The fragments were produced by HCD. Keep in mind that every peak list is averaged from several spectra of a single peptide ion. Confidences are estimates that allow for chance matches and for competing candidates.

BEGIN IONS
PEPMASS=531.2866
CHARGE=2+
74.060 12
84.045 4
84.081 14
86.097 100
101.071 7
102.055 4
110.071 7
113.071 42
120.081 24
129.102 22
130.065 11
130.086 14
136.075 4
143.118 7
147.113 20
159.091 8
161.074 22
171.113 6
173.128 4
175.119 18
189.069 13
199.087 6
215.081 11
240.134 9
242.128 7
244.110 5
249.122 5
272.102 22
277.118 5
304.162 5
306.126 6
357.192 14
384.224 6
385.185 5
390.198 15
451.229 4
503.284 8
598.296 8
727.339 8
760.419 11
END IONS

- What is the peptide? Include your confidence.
  - GMLGSLLGGEK, 0.99

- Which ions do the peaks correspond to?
  imm. E-H2O = 84.045 | imm. K-NH3 = 84.081 | imm. L/I = 86.097 | imm. E = 102.055 | y1-H2O = 129.102 | y1-NH3 = 130.086 | y1 = 147.113 | a2 = 161.074 | b2 = 189.069 | y4 = 390.198 | y5 = 503.284 | y8 = 760.419

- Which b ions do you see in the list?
  b2.